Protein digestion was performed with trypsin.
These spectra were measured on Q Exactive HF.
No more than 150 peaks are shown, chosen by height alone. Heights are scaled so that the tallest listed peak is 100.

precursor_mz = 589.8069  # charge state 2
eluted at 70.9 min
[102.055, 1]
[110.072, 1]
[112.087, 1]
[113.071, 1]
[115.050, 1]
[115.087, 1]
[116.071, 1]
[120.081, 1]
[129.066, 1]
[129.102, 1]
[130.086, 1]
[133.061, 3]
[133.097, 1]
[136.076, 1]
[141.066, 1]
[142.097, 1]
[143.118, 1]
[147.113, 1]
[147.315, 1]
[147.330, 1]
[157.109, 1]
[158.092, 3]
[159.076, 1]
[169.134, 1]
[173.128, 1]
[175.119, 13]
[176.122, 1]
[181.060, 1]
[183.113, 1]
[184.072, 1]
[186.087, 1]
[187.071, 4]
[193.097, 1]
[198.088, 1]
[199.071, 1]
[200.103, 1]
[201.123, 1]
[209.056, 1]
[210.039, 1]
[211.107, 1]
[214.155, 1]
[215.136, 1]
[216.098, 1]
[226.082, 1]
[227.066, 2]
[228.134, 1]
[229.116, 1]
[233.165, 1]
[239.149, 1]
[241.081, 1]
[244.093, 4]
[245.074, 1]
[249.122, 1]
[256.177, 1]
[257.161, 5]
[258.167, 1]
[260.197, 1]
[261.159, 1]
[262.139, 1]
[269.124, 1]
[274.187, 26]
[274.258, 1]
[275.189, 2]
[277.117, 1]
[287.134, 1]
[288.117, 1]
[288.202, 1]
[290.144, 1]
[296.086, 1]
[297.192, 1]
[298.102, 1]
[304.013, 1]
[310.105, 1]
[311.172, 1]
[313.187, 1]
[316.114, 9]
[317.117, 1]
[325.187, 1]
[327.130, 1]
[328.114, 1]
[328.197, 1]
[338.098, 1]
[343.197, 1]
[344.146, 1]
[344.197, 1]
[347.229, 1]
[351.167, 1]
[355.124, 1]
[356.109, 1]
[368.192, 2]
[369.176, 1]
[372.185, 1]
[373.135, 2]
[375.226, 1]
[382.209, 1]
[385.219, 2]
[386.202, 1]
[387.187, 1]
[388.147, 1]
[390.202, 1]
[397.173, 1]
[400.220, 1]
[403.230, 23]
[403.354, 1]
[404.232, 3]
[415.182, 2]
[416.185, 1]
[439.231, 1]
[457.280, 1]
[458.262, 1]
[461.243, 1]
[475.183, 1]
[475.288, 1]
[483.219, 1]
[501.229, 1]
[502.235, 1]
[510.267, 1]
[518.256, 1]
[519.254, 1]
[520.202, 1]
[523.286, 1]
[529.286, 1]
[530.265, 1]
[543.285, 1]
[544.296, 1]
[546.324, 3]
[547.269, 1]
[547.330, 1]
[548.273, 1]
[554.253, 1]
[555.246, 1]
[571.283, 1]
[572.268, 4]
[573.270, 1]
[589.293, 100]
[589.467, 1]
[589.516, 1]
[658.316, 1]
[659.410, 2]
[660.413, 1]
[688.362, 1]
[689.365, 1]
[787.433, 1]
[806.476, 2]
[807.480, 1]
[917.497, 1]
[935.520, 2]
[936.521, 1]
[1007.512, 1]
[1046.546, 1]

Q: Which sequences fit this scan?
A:
1) DQEFIAQSIK - 99%

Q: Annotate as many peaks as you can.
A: 147.113 y(1), 260.197 y(2), 347.229 y(3), 475.288 y(4), 546.324 y(5), 659.410 y(6), 806.476 y(7), 935.520 y(8), 244.093 b(2), 373.135 b(3), 520.202 b(4), 129.102 y(1)-H2O, 130.086 y(1)-NH3, 457.280 y(4)-H2O, 458.262 y(4)-NH3, 1046.546 y(9)-NH3, 523.286 y(9)-H2O^2, 226.082 b(2)-H2O, 227.066 b(2)-NH3, 355.124 b(3)-H2O, 356.109 b(3)-NH3, 216.098 a(2), 102.055 imm E, 120.081 imm F, 547.330 y(5) iso1, 660.413 y(6) iso1, 807.480 y(7) iso1, 936.521 y(8) iso1

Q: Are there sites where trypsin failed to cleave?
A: Zero.

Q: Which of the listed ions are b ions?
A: b2, b3 and b4.